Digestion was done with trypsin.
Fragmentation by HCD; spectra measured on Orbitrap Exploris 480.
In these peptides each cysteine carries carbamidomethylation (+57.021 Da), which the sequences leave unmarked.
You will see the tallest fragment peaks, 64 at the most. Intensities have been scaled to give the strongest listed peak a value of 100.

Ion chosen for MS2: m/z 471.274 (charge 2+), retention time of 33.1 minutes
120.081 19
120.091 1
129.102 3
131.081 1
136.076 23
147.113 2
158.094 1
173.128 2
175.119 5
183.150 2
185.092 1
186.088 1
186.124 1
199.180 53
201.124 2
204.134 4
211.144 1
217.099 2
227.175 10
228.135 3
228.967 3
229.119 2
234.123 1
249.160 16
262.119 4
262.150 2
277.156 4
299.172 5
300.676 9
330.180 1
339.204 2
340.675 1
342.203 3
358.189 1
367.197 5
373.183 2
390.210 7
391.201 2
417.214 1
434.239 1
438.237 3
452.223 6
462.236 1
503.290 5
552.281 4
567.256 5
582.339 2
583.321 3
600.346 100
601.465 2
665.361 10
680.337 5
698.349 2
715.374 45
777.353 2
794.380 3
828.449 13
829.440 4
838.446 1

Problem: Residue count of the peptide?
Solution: It has 8 residues.

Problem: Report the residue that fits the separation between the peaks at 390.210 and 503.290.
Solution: Taking the difference yields 113.080, in agreement with leucine or isoleucine (L/I), residue mass 113.084.

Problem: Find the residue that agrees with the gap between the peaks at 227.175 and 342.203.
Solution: Delta = 115.028; match: aspartate (D) (residue mass 115.027).

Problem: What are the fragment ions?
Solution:
  175.119 y1
  262.150 y2
  390.210 y3
  503.290 y4
  600.346 y5
  300.676 y5^2
  715.374 y6
  358.189 y6^2
  828.449 y7
  227.175 b2
  342.203 b3
  158.094 y1-NH3
  373.183 y3-NH3
  582.339 y5-H2O
  583.321 y5-NH3
  698.349 y6-NH3
  199.180 a2
  183.150 internal PI-CO
  201.124 internal ID-CO
  211.144 internal PI
  229.119 internal ID
  339.204 internal PIQ

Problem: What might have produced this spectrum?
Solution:
  IIDPIQSR	99%

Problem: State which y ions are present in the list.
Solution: y1, y2, y3, y4, y5, y6 and y7.